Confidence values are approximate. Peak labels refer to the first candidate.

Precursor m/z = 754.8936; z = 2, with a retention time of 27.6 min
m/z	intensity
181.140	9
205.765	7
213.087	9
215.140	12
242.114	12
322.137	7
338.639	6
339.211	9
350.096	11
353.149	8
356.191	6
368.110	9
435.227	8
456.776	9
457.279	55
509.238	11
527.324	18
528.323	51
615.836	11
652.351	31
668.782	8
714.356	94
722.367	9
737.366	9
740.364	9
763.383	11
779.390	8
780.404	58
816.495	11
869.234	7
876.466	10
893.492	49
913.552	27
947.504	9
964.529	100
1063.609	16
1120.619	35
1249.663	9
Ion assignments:
- y1, 181.14
- y3, 339.21
- y6, 652.35
- y7, 780.40
- y8, 893.49
- y9, 964.53
- y11, 1120.62
- y12, 1249.66
- y7-NH3, 763.38
- y8-NH3, 876.47
- y9-NH3, 947.50
- b3-H2O, 242.11
Leading candidate: ASTEGVAIQGQQGTR[+6.0201] (prob. 99%)
Mods: a heavy SILAC label on R15; Theoretical neutral mass: 1507.7686 Da; Matched intensity: 44%; From protein: Nuclear pore complex protein Nup205 (NUP205, Q92621); Protein positions: 70-84; Species: Homo sapiens; Neutral mass: 1507.773 Da; Order not shown by the fragments: A1-T3, G5-V6, G10-Q12, G13-T14

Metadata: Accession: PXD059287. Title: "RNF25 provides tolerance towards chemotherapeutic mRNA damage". The origin of the sample is Homo sapiens. SILAC HAP1 lysates (RIPA, 500 mM NaCl, sonication) pooled 1:1:1, acetone precipitated, trypsin digested; diGly antibody or TiO2 enrichment, SCX fractionation, StageTips; nanoLC C18 55 cm, DDA top15 HCD on Orbitrap. Conditions of this sample: strain: HAP1; material: cells; dose: 5 µM; time: 4 hours; extract: diGly (ubiquitin remnant) peptide enrichment. Digested with trypsin. Instrument used: Q Exactive Plus. Fragmentation used: HCD.